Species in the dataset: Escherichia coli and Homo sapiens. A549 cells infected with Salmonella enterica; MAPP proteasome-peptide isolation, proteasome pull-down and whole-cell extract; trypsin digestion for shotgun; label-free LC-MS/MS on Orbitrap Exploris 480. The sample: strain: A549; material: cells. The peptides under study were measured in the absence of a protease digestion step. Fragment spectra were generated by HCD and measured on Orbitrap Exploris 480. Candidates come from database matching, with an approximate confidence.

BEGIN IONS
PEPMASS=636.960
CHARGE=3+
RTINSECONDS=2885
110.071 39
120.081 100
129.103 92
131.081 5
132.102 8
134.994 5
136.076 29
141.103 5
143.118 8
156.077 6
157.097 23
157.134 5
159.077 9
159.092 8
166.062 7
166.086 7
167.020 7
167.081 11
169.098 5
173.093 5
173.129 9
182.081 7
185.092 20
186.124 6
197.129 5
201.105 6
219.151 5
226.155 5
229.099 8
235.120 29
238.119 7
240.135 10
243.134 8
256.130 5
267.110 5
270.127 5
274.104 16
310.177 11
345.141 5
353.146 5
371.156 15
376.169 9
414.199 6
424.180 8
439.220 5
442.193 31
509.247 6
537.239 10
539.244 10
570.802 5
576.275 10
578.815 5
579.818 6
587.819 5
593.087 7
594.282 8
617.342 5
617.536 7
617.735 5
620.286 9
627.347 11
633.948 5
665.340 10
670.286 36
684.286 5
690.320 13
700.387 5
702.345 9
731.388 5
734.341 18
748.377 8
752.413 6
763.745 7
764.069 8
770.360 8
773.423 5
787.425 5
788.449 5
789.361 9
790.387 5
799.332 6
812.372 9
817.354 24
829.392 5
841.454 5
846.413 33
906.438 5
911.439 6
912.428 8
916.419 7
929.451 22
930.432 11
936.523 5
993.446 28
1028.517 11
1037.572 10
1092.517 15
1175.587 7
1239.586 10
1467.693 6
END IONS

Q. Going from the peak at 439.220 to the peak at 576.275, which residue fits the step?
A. The observed gap, 137.055, agrees with the residue mass of histidine (H), 137.059.

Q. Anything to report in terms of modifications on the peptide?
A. Yes. What should be reported: oxidation on M10.

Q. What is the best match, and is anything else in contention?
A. {"PSADAPMFVM(ox)GVNHEKY": "very strong"}

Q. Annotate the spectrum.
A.
Imm-F 120.081
Imm-H 110.071
b7 670.286
y7 846.413
b5 442.193
Imm-Y 136.076
y8 993.446
b8 817.354
a2 157.097
y8-CH4SO 929.451
b2 185.092
y12++ 734.341
internal SAD 274.104
b4 371.156
y9 1092.517
y5 690.320
b2-H2O 167.081
y2 310.177
y9-CH4SO 1028.517
b6 539.244
y10 1239.586
y4 576.275
internal SA 159.077
y10++ 620.286
internal PMF 376.169
a8 789.361
y12-CH4SO++ 702.345
internal PM 229.099
b5-H2O 424.180
y1 182.081
b9 916.419
b3-H2O 238.119
y10-CH4SO 1175.587
y12 1467.693
internal PM-CO 201.105
internal NHEK 509.247
a5 414.199
b8-H2O 799.332
internal HE 267.110
internal AP 169.098
b4-H2O 353.146
b3 256.130
internal SADA 345.141
y3 439.220
y7-NH3 829.392
internal SA-CO 131.081
internal AP-CO 141.103

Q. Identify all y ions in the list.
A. y1, y2, y3, y4, y5, y7, y8, y9, y10 and y12.

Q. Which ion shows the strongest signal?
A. That peak, m/z 120.081, is Imm-F: the immonium ion of phenylalanine.

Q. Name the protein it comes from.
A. Glyceraldehyde-3-phosphate dehydrogenase (GAPDH, P04406, Homo sapiens), residues 124 to 140.

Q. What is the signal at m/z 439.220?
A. At m/z 439.220: y3, corresponding to the last 3 residues (EKY), charge 1+.